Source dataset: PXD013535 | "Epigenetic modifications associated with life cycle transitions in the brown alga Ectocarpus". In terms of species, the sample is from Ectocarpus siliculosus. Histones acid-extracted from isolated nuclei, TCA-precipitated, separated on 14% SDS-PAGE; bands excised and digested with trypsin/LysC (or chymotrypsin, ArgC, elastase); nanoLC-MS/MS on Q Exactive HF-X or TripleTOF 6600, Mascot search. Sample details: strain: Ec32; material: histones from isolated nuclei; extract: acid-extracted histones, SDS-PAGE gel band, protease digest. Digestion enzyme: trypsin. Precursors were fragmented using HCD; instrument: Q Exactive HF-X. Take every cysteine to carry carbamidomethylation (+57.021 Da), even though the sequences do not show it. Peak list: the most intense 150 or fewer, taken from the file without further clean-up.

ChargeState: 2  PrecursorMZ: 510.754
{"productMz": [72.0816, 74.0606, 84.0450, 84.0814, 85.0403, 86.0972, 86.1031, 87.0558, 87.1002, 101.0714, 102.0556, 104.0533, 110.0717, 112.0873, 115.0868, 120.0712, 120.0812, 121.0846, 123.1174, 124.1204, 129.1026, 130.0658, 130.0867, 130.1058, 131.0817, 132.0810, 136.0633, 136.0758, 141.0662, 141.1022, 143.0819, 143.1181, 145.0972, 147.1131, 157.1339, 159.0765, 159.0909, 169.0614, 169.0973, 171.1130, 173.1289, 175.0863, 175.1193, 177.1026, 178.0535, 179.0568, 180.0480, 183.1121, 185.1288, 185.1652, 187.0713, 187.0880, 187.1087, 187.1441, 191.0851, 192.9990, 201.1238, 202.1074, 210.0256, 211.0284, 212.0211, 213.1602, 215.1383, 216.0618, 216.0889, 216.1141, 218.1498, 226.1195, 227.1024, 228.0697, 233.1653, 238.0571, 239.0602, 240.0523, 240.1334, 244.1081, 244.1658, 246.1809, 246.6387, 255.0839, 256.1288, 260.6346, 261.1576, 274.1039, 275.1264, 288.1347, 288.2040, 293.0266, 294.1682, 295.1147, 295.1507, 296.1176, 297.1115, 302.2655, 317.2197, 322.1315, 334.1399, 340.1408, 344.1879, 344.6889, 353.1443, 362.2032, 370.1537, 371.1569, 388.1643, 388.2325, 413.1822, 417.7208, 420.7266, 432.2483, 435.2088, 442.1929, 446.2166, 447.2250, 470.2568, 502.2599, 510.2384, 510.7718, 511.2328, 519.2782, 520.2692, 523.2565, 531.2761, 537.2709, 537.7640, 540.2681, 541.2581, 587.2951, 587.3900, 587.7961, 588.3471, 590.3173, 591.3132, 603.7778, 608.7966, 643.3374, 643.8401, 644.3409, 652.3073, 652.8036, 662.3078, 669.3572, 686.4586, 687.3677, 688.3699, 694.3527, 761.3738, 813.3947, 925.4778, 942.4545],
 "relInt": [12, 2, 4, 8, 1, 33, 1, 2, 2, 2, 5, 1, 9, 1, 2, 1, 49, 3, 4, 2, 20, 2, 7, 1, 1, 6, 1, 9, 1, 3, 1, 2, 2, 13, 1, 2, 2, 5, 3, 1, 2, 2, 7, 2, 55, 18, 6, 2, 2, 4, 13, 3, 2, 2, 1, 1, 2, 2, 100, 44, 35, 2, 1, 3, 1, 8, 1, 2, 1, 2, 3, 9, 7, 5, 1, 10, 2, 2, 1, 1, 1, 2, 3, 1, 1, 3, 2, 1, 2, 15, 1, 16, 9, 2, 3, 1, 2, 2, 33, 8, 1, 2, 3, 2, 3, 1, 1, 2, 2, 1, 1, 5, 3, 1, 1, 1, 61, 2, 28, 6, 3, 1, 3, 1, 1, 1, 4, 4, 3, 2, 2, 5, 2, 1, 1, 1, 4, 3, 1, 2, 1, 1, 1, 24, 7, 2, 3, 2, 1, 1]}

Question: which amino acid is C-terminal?
Lysine, symbol K.

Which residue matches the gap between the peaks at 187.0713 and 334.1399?
The peaks are 147.0686 apart, matching phenylalanine (F) with residue mass 147.0684.

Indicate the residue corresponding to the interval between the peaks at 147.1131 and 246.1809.
The step is 99.0678; valine (V) has residue mass 99.0684 and matches it.

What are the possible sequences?
EGFPASDAVK
Conf.: 99%

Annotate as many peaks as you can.
  120.0812 immonium F
  344.1879 y7++
  687.3677 y7
  129.1026 y1-H2O
  147.1131 y1
  187.0713 b2
  72.0816 immonium V
  344.6889 y7++ M+1
  84.0814 immonium K-NH3
  130.0867 y1-NH3
  688.3699 y7 M+1
  519.2782 y5
  590.3173 y6
  169.0614 b2-H2O
  442.1929 internal PASDA
  102.0556 a1
  84.0450 immonium E-H2O
  121.0846 immonium F M+1
  317.2197 y3
  159.0765 a2
  371.1569 internal PASD
  417.7208 y8++
  246.1809 y2
  334.1399 b3
  256.1288 internal PAS
  274.1039 internal ASD
  432.2483 y4
  669.3572 y7-H2O
  413.1822 b4-H2O
  130.1058 y1-H2O M+1

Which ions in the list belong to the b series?
b2 and b3.

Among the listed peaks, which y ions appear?
y1, y2, y3, y4, y5, y6, y7 and y8.